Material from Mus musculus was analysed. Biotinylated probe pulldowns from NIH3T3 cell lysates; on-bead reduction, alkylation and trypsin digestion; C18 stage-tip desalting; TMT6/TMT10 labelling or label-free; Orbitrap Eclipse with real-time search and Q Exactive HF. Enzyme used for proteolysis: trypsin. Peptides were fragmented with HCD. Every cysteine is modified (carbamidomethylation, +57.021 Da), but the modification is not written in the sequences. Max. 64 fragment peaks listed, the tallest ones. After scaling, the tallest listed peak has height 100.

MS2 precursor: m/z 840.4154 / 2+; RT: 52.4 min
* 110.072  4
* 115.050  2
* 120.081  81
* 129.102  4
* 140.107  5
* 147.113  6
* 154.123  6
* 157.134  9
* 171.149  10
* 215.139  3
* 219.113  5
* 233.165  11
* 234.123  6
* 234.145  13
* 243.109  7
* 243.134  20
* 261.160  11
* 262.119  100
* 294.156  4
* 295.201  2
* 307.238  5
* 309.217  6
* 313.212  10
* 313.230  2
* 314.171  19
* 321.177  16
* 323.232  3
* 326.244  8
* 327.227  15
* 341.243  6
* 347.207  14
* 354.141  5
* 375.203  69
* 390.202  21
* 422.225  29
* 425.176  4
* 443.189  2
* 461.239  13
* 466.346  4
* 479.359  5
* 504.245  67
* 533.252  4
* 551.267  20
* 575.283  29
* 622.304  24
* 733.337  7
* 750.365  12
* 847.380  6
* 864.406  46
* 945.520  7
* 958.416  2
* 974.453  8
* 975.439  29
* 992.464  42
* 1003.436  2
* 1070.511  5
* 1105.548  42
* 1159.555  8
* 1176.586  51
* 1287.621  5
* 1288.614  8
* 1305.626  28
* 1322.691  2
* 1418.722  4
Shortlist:
1) [+43.0058]-AFLEALQNQAETSSK (0.90)
Calculated monoisotopic mass: 1678.8162 Da | Error: +0.0 ppm | Bonds covered: 14 of 14 | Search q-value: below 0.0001 | Protein: Heat shock protein 75 kDa, mitochondrial (Trap1, Q9CQN1) | Residues: 184-198 | Taxon: Mus musculus | Measured neutral mass: 1678.816 Da
Peak labels: b2 = 262.119; Imm-F = 120.081; b3 = 375.203; b4 = 504.245; y11 = 1176.586; y8 = 864.406; y10 = 1105.548; y9 = 992.464; b5 = 575.283; y9-NH3 = 975.439; y4 = 422.225; y12 = 1305.626; y6 = 622.304; int. FLE = 390.202; y5 = 551.267; int. LE = 243.134; int. LEA = 314.171; y3 = 321.177; a3 = 347.207; int. FLEA = 461.239; y2 = 234.145; y7 = 750.365; int. FL = 261.160; int. FL-CO = 233.165; y9-H2O = 974.453; y11-NH3 = 1159.555; y12-H2O+i = 1288.614; int. QN = 243.109; y7-NH3 = 733.337; a2 = 234.123; y1 = 147.113; y8-NH3 = 847.380; y12-H2O = 1287.621; y1-H2O = 129.102; y5-H2O = 533.252; y13 = 1418.722; int. LE-CO = 215.139; b1 = 115.050; int. NQAE = 443.189